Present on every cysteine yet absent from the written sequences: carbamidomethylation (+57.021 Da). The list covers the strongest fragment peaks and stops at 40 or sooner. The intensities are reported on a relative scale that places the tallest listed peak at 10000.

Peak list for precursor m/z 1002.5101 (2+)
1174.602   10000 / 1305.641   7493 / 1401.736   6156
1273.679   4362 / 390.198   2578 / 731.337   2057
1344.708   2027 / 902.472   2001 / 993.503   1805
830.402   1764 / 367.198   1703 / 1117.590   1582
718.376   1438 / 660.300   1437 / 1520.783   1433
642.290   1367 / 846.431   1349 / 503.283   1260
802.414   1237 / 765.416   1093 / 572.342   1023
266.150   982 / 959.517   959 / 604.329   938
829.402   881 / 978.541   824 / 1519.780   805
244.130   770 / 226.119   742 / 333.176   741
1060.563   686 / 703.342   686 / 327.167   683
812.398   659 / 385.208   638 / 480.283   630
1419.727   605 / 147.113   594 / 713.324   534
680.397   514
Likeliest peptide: [-17.0265]-QFTDKGAVGGTIQNTLGGEK
Est. probability: 99%
Elemental formula: C86H138N24O31
Calculated monoisotopic mass: 2002.9960 Da
Precursor mass error: +4.8 ppm
Intensity explained: 71%
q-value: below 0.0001
Source protein: Uncharacterized protein (SMACR_04724, A0A8S8ZL00)
Residues: 79-98
Order taken from the database: Q1-D4, G18-E19
Annotation: y1+ at 147.113, int. DK at 244.130, y3+ at 333.176, y4+ at 390.198, y5+ at 503.283, y6+ at 604.329, b6-H2O+ at 642.290, b6+ at 660.300, a7+ at 703.342, b7-H2O+ at 713.324, y7+ at 718.376, b7+ at 731.337, y16++ at 765.416, a8+ at 802.414, b8-H2O+ at 812.398, y8-NH3+ at 829.402, b8+ at 830.402, y8+ at 846.431, y9+ at 959.517, precursor-H2O++ at 993.503, y10+ at 1060.563, y11+ at 1117.590, y12+ at 1174.602, y13+ at 1273.679, y14+ at 1344.708, y15+ at 1401.736
Another precursor seems to contribute: VTPSVTIPDDKYDALVNR [z=2] - b4+ at 385.208, y8+ at 978.541, y11+ at 1305.641, y13+ at 1519.780

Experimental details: The sample analysed here came from Sordaria macrospora. Recorded for this sample: strain: R19027 (wild type); genotype: wild type; genome: PRJNA391581; material: mycelium; time: 7 days; medium: BMM liquid medium; method: trypsin digestion, pH 8. Cleaved with trypsin.